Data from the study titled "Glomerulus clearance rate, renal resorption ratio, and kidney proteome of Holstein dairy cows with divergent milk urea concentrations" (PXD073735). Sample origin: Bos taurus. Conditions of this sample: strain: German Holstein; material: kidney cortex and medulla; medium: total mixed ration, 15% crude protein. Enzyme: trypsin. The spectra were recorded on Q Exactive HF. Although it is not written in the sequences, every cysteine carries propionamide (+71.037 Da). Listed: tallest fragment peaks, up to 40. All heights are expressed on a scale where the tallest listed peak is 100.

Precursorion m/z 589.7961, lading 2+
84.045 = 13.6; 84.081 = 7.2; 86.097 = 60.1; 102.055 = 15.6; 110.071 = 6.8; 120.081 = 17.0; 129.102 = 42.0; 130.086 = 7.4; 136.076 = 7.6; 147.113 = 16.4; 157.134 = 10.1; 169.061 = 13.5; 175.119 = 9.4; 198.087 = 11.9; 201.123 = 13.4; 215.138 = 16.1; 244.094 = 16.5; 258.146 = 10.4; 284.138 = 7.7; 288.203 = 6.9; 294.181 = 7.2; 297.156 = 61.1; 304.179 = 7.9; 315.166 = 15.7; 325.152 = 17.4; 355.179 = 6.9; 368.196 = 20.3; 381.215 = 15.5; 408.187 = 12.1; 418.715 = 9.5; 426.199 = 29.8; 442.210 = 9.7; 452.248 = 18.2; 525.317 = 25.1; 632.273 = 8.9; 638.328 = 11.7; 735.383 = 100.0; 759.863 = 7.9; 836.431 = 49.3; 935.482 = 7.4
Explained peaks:
147.113 → y1+
294.181 → y2+
381.215 → y3+
452.248 → y4+
638.328 → y5+
735.383 → y6+
368.196 → y6++
836.431 → y7+
418.715 → y7++
935.482 → y8+
244.094 → b3+
129.102 → y1-H2O+
130.086 → y1-NH3+
169.061 → b2-H2O+
325.152 → b4-H2O+
426.199 → b5-H2O+
102.055 → a1+
201.123 → internal VT
258.146 → internal GVT
284.138 → internal PW
315.166 → internal GGVT
355.179 → internal PWA
442.210 → internal PWAS
84.045 → immonium E-H2O
84.081 → immonium K-NH3
120.081 → immonium F
Match: EGGVTPWASFK
Conf.: 0.99
PTMs: none; Monoisotopic mass: 1177.5768 Da; Mass error: +0.7 ppm; Matched intensity: 66%; Bond coverage: 8 of 10; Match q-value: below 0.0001; Protein: A-kinase anchoring protein 12 (AKAP12, A0A3Q1MSB2); Order not shown by the fragments: E1-G3